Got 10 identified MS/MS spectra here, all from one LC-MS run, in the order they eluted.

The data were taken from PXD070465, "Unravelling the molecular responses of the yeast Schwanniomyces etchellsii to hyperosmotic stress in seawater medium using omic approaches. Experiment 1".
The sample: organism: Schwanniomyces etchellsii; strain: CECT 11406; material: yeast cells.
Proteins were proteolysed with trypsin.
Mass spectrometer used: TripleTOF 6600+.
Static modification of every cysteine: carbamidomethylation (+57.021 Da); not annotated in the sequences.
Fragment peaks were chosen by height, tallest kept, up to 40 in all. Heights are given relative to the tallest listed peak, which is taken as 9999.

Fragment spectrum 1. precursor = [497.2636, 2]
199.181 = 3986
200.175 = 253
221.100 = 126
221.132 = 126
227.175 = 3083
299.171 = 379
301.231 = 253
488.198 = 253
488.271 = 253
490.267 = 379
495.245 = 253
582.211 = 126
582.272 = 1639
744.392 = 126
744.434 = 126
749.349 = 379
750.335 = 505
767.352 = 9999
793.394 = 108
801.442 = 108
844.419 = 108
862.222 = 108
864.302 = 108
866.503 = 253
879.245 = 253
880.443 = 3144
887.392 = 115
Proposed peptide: ILGQSSSSSK, probability 0.90
Mods: none
Monoisotopic mass: 992.5138 Da
Intensity explained: 86%
What each peak is:
mz,ion
199.181,a2
227.175,b2
299.171,LGQ internal
495.245,y5
582.272,y6
749.349,y8-H2O
767.352,y8
880.443,y9

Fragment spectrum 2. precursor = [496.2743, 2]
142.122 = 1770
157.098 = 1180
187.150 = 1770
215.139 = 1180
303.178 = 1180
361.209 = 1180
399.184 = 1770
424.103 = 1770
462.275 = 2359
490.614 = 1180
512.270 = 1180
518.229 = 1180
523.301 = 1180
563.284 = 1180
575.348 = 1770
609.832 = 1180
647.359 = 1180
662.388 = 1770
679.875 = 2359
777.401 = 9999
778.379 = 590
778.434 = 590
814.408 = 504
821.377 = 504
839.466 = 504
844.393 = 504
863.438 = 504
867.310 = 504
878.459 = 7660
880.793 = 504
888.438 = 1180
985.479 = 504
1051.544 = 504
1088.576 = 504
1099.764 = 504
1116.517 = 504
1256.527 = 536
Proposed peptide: ITDSLTSVR, probability 0.99
Mods: none
Monoisotopic mass: 990.5346 Da
Intensity explained: 50%
What each peak is:
mz,ion
215.139,b2
399.184,b4-H2O
462.275,y4
512.270,b5-H2O
575.348,y5
662.388,y6
777.401,y7
878.459,y8

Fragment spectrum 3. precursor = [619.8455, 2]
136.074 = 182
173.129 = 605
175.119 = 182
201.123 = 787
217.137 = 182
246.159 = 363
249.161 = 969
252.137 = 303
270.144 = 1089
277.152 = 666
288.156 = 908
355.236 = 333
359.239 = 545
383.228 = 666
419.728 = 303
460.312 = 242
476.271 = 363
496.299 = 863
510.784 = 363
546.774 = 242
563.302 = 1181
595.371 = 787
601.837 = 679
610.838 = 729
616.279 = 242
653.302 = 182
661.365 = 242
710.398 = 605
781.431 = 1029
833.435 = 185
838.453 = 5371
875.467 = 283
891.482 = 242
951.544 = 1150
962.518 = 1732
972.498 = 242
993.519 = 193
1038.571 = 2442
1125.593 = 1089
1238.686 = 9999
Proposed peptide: LSSIGADVHLAR, probability 0.99
Mods: none
Monoisotopic mass: 1237.6779 Da
Intensity explained: 82%
What each peak is:
mz,ion
173.129,a2
175.119,y1
201.123,b2
246.159,y2
270.144,b3-H2O
288.156,b3
359.239,y3
383.228,b4-H2O
419.728,y8++
476.271,y9++
496.299,y4
510.784,y10-H2O++
563.302,y11++
595.371,y5
610.838,prec-H2O++
710.398,y6
781.431,y7
838.453,y8
951.544,y9
993.519,b10
1038.571,y10
1125.593,y11
1238.686,prec

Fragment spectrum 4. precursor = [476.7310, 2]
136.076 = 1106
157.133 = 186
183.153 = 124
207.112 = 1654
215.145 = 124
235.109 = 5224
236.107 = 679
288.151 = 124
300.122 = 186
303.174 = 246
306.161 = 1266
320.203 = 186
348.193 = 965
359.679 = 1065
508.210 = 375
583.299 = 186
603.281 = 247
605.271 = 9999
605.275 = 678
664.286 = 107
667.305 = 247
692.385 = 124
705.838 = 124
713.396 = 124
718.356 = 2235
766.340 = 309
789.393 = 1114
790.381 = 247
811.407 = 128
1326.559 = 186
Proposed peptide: YALPSDMR, probability 0.99
Mods: none
Monoisotopic mass: 951.4484 Da
Intensity explained: 84%
What each peak is:
mz,ion
136.076,immonium Y
207.112,a2
235.109,b2
288.151,y2-H2O
306.161,y2
348.193,b3
359.679,y6++
605.271,y5
718.356,y6
789.393,y7

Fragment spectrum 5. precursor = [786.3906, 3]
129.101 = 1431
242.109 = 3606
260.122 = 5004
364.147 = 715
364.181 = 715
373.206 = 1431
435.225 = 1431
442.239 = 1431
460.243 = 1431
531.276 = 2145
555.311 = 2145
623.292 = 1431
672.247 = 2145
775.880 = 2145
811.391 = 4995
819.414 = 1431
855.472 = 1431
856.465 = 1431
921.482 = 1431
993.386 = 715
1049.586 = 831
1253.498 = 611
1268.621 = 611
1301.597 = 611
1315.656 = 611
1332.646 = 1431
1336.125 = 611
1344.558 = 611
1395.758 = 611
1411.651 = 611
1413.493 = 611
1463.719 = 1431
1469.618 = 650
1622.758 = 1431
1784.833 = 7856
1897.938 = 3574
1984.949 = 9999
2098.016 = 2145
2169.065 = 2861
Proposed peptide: STAISLYASMDDDDVKEIKQK, probability 0.90
Mods: none
Monoisotopic mass: 2356.1468 Da
Intensity explained: 70%
What each peak is:
mz,ion
129.101,y1-H2O
242.109,b3-H2O
260.122,b3
373.206,b4
435.225,SLYA internal
460.243,b5
555.311,b6-H2O
775.880,y13++
811.391,y14++
1315.656,y11-NH3
1332.646,y11
1463.719,y12
1784.833,y15
1897.938,y16
1984.949,y17
2098.016,y18
2169.065,y19

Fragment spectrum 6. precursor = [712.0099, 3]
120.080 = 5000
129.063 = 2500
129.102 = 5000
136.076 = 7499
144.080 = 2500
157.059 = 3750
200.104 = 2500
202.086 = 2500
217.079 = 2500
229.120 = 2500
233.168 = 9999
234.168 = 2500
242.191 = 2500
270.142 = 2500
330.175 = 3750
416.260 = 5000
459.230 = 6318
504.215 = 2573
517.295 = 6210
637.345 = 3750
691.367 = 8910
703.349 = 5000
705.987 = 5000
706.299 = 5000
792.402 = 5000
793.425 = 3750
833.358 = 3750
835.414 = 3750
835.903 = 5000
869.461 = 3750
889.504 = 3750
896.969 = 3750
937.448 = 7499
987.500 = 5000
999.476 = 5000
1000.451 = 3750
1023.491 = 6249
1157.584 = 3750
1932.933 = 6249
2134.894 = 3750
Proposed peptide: FISESAFSELSSGTSSTPATK, probability 0.90
Mods: none
Monoisotopic mass: 2133.0114 Da
Intensity explained: 37%
What each peak is:
mz,ion
120.080,immonium F
129.102,y1-H2O
233.168,a2
270.142,TPA internal
330.175,b3-H2O
459.230,b4-H2O
517.295,y5
691.367,y7
792.402,y8
937.448,y19++
1023.491,y11

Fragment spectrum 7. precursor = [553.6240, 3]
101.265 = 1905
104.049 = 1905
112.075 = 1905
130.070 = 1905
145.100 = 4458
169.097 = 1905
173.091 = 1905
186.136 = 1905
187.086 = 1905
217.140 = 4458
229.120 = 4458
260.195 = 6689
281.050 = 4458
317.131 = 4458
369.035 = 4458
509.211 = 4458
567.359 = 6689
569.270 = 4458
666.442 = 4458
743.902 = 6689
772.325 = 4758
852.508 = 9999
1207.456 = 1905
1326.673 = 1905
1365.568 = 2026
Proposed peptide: ATTSSDLMWVVAHLK, probability 0.90
Mods: none
Monoisotopic mass: 1657.8498 Da
Intensity explained: 36%
What each peak is:
mz,ion
145.100,a2
173.091,b2
229.120,DL internal
260.195,y2
567.359,y5
852.508,y7

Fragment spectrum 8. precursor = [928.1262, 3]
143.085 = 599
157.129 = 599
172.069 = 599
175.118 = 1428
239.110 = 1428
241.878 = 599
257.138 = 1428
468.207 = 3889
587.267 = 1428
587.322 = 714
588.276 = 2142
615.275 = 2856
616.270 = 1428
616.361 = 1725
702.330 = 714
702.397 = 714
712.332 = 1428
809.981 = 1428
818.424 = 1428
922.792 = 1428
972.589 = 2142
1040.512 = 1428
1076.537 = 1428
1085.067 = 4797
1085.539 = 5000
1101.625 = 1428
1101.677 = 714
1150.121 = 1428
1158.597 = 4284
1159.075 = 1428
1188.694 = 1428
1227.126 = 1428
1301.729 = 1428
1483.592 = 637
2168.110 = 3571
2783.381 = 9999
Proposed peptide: GCLHFPSGNFYNSLSELKDTLVQR, probability 0.90
Mods: only the fixed ones
Monoisotopic mass: 2781.3544 Da
Intensity explained: 26%
What each peak is:
mz,ion
175.118,y1
468.207,b4
615.275,b5
712.332,b6
972.589,y8
1101.625,y9
1301.729,y11
2168.110,y19

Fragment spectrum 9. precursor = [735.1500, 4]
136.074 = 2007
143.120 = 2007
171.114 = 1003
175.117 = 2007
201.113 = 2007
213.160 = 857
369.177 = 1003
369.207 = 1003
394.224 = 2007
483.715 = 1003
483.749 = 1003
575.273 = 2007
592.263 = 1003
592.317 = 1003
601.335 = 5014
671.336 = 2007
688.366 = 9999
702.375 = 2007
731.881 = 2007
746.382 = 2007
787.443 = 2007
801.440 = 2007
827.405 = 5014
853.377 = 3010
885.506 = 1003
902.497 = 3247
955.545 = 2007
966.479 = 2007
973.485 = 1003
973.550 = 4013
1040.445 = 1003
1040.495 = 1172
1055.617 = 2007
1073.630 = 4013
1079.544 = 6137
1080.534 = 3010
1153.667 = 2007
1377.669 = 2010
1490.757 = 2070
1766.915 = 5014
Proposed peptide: LHDRSEDLLPNSIYIVVATLSGNIAAR, probability 0.90
Mods: none
Monoisotopic mass: 2936.5720 Da
Intensity explained: 60%
What each peak is:
mz,ion
136.074,immonium Y
175.117,y1
213.160,IV internal
601.335,y6
671.336,y7-NH3
688.366,y7
827.405,b14++
853.377,b7
902.497,y9
955.545,y10-H2O
966.479,b8
973.550,y10
1079.544,b9
1153.667,y12-H2O
1377.669,b12
1490.757,b13
1766.915,b15

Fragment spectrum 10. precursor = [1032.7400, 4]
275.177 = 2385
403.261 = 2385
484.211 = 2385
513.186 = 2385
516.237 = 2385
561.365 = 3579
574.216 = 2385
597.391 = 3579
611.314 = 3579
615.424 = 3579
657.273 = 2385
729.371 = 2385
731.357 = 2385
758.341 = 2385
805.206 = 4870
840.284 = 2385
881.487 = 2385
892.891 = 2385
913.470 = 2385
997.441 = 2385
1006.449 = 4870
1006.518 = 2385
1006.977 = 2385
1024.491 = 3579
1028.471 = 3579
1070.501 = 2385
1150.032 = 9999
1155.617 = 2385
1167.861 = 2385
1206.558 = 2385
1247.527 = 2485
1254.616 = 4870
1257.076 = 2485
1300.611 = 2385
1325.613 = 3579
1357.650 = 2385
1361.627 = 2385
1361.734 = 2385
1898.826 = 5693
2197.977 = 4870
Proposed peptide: LDASEIEEVTKAAEETITWLDDNQTATEEEFTDKQK, probability 0.90
Mods: none
Monoisotopic mass: 4126.9230 Da
Intensity explained: 45%
What each peak is:
mz,ion
275.177,y2
403.261,y3
516.237,b5
611.314,b6-H2O
997.441,y17-H2O++
1006.449,y17++
1024.491,y8
1028.471,prec-NH3++++
1150.032,y19++
1206.558,y20++
1257.076,y21++
1300.611,y34+++
1325.613,y11
1898.826,y16
2197.977,y18